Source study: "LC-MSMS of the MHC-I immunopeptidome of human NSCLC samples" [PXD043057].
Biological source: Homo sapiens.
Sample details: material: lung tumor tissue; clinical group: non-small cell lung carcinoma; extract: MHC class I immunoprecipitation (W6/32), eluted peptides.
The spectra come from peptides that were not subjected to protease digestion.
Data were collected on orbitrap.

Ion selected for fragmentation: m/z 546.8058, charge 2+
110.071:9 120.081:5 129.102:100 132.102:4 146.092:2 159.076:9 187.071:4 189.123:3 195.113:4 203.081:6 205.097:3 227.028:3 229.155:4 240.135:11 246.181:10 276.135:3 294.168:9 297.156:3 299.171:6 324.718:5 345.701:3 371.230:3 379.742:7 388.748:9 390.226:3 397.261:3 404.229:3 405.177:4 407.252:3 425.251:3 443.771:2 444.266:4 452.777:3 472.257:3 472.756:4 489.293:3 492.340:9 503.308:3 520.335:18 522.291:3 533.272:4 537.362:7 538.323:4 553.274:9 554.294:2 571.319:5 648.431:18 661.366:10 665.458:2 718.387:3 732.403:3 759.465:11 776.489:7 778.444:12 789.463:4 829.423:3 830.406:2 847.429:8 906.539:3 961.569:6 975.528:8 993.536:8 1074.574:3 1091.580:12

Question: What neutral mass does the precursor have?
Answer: It comes to 1091.597 Da, via (m/z − 1.00728) × 2.

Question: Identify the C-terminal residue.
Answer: V = valine.

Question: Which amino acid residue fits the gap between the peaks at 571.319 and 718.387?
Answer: The distance between the peaks is 147.068, which fits the residue mass of phenylalanine (F), 147.068.

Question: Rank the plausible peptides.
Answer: {"DAKKQFEKV": "near certain, 99%"}

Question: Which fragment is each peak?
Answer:
y6	778.444
y2	246.181
a2	159.076
b8	975.528
b7	847.429
b5	571.319
immonium F	120.081
y2-NH3	229.155
b2	187.071
int QFE	405.177
int KQFE	533.272
y8^2	489.293
b6	718.387
y7	906.539
b3-H2O	297.156
b4-H2O	425.251
b7-H2O	829.423
y4	522.291
int KQF	404.229
b7-NH3	830.406
b5-NH3	554.294
Probably co-isolated: HRIIKQQGL [z=2] - y1 132.102, y2 189.123, b2 294.168, b3 407.252, b4 520.335, b5 648.431, b6 776.489, b8 961.569